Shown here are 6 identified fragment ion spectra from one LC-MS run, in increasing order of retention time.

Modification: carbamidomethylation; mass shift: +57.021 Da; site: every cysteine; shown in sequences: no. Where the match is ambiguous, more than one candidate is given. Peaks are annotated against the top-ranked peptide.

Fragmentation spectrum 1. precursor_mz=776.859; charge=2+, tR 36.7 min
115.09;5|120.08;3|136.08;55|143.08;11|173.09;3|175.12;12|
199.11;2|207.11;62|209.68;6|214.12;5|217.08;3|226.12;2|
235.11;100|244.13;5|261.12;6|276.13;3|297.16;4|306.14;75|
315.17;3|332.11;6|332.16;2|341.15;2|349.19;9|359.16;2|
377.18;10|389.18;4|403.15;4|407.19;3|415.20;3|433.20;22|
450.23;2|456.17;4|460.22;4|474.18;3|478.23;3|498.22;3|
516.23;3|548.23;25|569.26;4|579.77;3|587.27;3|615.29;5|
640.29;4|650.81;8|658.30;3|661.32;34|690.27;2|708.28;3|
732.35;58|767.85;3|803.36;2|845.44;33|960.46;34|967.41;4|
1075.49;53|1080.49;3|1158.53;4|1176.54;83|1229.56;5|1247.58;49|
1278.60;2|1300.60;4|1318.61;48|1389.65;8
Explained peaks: [(175.12, "y1"), (433.20, "y3"), (548.23, "y4"), (661.32, "y5"), (732.35, "y6"), (845.44, "y7"), (960.46, "y8"), (1075.49, "y9"), (1176.54, "y10"), (1247.58, "y11"), (1318.61, "y12"), (1389.65, "y13"), (235.11, "b2"), (306.14, "b3"), (377.18, "b4"), (478.23, "b5"), (708.28, "b7"), (415.20, "y3-H2O"), (1158.53, "y10-H2O"), (579.77, "y10-H2O²⁺"), (1229.56, "y11-H2O"), (615.29, "y11-H2O²⁺"), (1300.60, "y12-H2O"), (650.81, "y12-H2O²⁺"), (460.22, "b5-H2O"), (690.27, "b7-H2O"), (803.36, "b8-H2O"), (207.11, "a2"), (349.19, "a4"), (450.23, "a5"), (767.85, "p-H2O²⁺"), (115.09, "int AA-CO"), (143.08, "int AA"), (173.09, "int AT"), (214.12, "int AAA"), (217.08, "int TD"), (226.12, "int AAT-H2O"), (244.13, "int AAT"), (315.17, "int AAAT"), (332.11, "int TDD"), (359.16, "int AATD"), (403.15, "int ATDD"), (136.08, "immonium Y")]
Matches:
1. YAAATDDLALDEER - 99%
PTMs: none
Calculated monoisotopic mass: 1551.7053 Da
Protein match: PilJ protein (pilJ, P73173)
Taxon: Synechocystis sp.
Observed mass: 1551.703 Da

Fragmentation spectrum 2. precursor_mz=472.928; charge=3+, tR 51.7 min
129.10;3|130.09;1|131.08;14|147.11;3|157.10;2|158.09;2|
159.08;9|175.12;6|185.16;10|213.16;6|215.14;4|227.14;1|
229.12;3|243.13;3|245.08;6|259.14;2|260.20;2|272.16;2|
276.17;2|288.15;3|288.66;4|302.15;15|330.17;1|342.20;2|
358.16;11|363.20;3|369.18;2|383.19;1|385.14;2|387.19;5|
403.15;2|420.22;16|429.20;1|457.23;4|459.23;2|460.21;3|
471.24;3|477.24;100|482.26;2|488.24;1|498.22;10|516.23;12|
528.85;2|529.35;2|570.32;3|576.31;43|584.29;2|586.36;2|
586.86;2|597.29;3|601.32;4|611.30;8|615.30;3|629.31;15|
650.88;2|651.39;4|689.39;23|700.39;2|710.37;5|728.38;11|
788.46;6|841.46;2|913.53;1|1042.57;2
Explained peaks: [(175.12, "y1"), (276.17, "y2"), (363.20, "y3"), (420.22, "y4"), (477.24, "y5"), (576.31, "y6"), (288.66, "y6²⁺"), (689.39, "y7"), (788.46, "y8"), (159.08, "b2"), (272.16, "b3"), (387.19, "b4"), (516.23, "b5"), (629.31, "b6"), (728.38, "b7"), (841.46, "b8"), (158.09, "y1-NH3"), (259.14, "y2-NH3"), (459.23, "y5-H2O"), (460.21, "y5-NH3"), (369.18, "b4-H2O"), (498.22, "b5-H2O"), (611.30, "b6-H2O"), (710.37, "b7-H2O"), (131.08, "a2"), (488.24, "a5"), (601.32, "a6"), (700.39, "a7"), (129.10, "int VG-CO"), (157.10, "int VG"), (185.16, "int IV-CO"), (213.16, "int IV"), (215.14, "int EI-CO"), (229.12, "int LD"), (243.13, "int EI"), (245.08, "int DE"), (342.20, "int EIV"), (358.16, "int LDE"), (429.20, "int ALDE"), (457.23, "int DEIV"), (471.24, "int LDEI")]
Matches:
1. SALDEIVLVGGSTR - 99%
PTMs: none
Calculated monoisotopic mass: 1415.7620 Da
Protein match: Chaperone protein DnaK2 (dnaK2, P22358)
Taxon: Synechocystis sp.
Observed mass: 1415.762 Da

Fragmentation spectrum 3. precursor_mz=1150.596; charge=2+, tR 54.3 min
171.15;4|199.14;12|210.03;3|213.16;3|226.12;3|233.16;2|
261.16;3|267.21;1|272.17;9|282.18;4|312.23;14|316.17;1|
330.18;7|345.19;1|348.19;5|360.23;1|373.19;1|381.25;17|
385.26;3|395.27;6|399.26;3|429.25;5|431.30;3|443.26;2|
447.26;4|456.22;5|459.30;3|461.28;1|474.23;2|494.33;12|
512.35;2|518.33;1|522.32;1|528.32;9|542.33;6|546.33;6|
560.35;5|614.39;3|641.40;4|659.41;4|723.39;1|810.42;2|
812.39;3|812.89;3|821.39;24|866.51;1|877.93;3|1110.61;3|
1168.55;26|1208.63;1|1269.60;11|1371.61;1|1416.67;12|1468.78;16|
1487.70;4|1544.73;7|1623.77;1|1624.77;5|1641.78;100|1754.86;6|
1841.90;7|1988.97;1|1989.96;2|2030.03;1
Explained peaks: [(272.17, "y2"), (385.26, "y3"), (522.32, "y4"), (723.39, "y6"), (810.42, "y7"), (1168.55, "y10"), (1269.60, "y11"), (1416.67, "y12"), (1487.70, "y13"), (1544.73, "y14"), (1641.78, "y15"), (821.39, "y15²⁺"), (1754.86, "y16"), (877.93, "y16²⁺"), (1841.90, "y17"), (1988.97, "y18"), (199.14, "b2"), (312.23, "b3"), (459.30, "b4"), (546.33, "b5"), (659.41, "b6"), (1623.77, "y15-H2O"), (1624.77, "y15-NH3"), (812.39, "y15-H2O²⁺"), (812.89, "y15-NH3²⁺"), (528.32, "b5-H2O"), (641.40, "b6-H2O"), (866.51, "b9-H2O"), (171.15, "a2"), (431.30, "a4"), (518.33, "a5"), (213.16, "int VL"), (226.12, "int PGA"), (233.16, "int LF-CO"), (261.16, "int LF"), (330.18, "int LFS-H2O"), (348.19, "int LFS"), (360.23, "int VLF"), (373.19, "int PGAF"), (447.26, "int VLFS"), (461.28, "int LFSL"), (474.23, "int PGAFT")]
Matches:
1. VVLFSLPGAFTPTCSSNHLPR - 99%
PTMs: only the fixed ones
Calculated monoisotopic mass: 2299.1783 Da
Protein match: Peroxiredoxin sll1621 (sll1621, P73728)
Taxon: Synechocystis sp.
Observed mass: 2299.177 Da

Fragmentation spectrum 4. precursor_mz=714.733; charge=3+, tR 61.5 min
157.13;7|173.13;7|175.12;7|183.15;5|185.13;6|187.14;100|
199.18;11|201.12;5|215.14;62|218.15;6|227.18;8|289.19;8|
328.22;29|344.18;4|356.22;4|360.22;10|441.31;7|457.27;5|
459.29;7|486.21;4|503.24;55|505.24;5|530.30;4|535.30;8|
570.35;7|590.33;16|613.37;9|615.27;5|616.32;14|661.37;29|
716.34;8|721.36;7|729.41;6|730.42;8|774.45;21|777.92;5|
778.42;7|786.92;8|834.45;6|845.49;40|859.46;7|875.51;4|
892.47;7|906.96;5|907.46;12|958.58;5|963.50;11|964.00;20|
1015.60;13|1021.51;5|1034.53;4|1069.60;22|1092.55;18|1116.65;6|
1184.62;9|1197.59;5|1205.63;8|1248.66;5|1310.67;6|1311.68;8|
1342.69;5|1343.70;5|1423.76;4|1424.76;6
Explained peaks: [(218.15, "y2"), (289.19, "y3"), (360.22, "y4"), (459.29, "y5"), (590.33, "y6"), (661.37, "y7"), (774.45, "y8"), (845.49, "y9"), (958.58, "y10"), (1015.60, "y11"), (1116.65, "y12"), (786.92, "y17²⁺"), (215.14, "b2"), (328.22, "b3"), (441.31, "b4"), (570.35, "b5"), (1184.62, "b12"), (201.12, "y2-NH3"), (777.92, "y17-H2O²⁺"), (778.42, "y17-NH3²⁺"), (187.14, "a2"), (157.13, "int IA-CO"), (185.13, "int IA"), (199.18, "int LL-CO"), (227.18, "int LL"), (356.22, "int LIE")]
Matches:
1. TLLIEPTSGNTGIALAMVAAAK - 99%
PTMs: none
Calculated monoisotopic mass: 2141.1766 Da
Protein match: Cysteine synthase (cysK, P73410)
Taxon: Synechocystis sp.
Observed mass: 2141.177 Da

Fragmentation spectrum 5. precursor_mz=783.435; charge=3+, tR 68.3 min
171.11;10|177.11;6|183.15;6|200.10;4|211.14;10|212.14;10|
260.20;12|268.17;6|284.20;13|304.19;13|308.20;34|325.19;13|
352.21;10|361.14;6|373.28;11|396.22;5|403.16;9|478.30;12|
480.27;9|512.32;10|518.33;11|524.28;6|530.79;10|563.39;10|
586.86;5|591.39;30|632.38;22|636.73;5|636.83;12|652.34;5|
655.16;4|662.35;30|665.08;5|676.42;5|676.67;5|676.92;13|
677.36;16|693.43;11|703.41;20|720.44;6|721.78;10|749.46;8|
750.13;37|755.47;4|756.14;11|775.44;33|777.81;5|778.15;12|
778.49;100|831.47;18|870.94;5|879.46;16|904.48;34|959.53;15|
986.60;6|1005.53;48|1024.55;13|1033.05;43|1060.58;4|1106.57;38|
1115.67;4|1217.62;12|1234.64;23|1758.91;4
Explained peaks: [(260.20, "y2"), (373.28, "y3"), (662.35, "y5"), (775.44, "y6"), (904.48, "y7"), (1005.53, "y8"), (1106.57, "y9"), (1234.64, "y10"), (879.46, "y15²⁺"), (1033.05, "y18²⁺"), (171.11, "b2"), (284.20, "b3"), (478.30, "b5"), (591.39, "b6"), (986.60, "b10"), (1217.62, "y10-NH3"), (870.94, "y15-NH3²⁺"), (1024.55, "y18-NH3²⁺"), (563.39, "a6"), (183.15, "int IP-CO"), (200.10, "int AQ"), (211.14, "int IP"), (268.17, "int GIP"), (308.20, "int IPP"), (325.19, "int PLN"), (396.22, "int PLNA"), (403.16, "int ELC"), (518.33, "int PPLPL"), (524.28, "int PLNAQ"), (632.38, "int PPLPLN"), (652.34, "int PLNAQQ")]
Matches:
1. LGIPPLPLNAQQTTELCELLK - 99%
PTMs: only the fixed ones
Calculated monoisotopic mass: 2347.2821 Da
Protein match: Aconitate hydratase B (acnB, P74582)
Taxon: Synechocystis sp.
Observed mass: 2347.283 Da

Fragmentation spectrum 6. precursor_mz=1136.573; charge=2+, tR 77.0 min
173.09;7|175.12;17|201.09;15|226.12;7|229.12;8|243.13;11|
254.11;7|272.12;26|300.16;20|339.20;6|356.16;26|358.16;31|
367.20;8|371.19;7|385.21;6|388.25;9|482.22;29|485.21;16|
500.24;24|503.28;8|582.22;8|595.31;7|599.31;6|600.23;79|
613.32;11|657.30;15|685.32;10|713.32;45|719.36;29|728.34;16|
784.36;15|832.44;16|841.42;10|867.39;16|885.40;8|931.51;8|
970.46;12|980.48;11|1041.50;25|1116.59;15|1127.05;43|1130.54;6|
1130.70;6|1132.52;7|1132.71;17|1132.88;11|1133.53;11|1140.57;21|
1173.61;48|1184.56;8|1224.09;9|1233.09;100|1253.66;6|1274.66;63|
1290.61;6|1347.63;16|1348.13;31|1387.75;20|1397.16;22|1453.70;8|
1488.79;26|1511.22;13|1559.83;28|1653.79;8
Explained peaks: [(388.25, "y4"), (503.28, "y5"), (719.36, "y7"), (832.44, "y8"), (931.51, "y9"), (1116.59, "y11"), (1173.61, "y12"), (1274.66, "y13"), (1387.75, "y14"), (1488.79, "y15"), (1559.83, "y16"), (356.16, "b3"), (485.21, "b4"), (600.23, "b5"), (713.32, "b6"), (784.36, "b7"), (885.40, "b8"), (582.22, "b5-H2O"), (867.39, "b8-H2O"), (980.48, "b9-H2O"), (685.32, "a6"), (173.09, "int AT"), (229.12, "int DI"), (243.13, "int LE"), (300.16, "int DIA"), (358.16, "int LED")]
Matches:
1. [Gln->pyro-Glu]-QMLEDIATLTGGQVISEDAGLK - 99%
PTMs: cyclisation to pyroglutamate on the N-terminus
Calculated monoisotopic mass: 2271.1304 Da
Protein match: Chaperonin GroEL 1 (groEL1, Q05972)
Taxon: Synechocystis sp.
Observed mass: 2271.131 Da

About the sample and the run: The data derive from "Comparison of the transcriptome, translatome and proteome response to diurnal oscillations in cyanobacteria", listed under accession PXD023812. The origin of the sample is Synechocystis sp. PCC 6803 substr. GT-I. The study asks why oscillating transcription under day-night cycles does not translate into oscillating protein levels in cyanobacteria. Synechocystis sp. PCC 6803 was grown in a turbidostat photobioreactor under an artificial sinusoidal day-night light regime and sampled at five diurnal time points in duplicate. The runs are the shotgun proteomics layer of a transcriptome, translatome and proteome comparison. The sample: strain: PCC 6803 substrain GT-I; material: cells; medium: BG-11; setting: turbidostat photobioreactor, artificial day-night light regime, 7% CO2. Enzymatic digestion was performed using trypsin. Measured on Q Exactive HF (HCD).